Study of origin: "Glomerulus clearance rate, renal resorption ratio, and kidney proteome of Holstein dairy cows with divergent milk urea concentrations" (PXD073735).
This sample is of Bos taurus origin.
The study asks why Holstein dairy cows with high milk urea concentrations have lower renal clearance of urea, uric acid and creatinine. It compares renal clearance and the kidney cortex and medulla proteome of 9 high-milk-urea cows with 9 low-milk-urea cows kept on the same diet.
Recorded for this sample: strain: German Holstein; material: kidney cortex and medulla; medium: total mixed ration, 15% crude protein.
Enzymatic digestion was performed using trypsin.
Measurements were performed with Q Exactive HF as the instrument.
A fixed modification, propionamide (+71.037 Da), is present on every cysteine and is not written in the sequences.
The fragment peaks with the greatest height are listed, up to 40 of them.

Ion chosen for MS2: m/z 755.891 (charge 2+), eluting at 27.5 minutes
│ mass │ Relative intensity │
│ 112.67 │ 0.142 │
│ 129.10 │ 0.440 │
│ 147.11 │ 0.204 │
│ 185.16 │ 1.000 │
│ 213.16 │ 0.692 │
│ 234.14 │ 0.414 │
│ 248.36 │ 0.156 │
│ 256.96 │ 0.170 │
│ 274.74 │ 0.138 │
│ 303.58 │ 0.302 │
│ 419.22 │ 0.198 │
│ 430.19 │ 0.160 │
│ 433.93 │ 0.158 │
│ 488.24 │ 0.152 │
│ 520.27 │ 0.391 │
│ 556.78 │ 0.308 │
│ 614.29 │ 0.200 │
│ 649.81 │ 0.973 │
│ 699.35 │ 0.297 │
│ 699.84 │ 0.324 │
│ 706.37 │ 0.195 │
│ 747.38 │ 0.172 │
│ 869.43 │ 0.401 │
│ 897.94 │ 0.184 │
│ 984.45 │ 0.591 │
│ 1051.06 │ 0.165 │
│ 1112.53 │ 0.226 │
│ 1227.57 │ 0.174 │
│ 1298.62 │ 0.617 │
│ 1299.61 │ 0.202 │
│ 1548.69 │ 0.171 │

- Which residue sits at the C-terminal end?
  K = lysine.

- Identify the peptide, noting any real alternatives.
  IVADKDYSVTANSK (confidence 99%)

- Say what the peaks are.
  y1-H2O+ 129.10 | y1+ 147.11 | a2+ 185.16 | b2+ 213.16 | y2+ 234.14 | y4+ 419.22 | internal ADKD 430.19 | y5+ 520.27 | y10++ 556.78 | y11++ 614.29 | y12++ 649.81 | y13++ 699.35 | y13++ isotope 699.84 | y7+ 706.37 | parent-NH3++ 747.38 | y8+ 869.43 | y9+ 984.45 | y11+ 1227.57 | y12+ 1298.62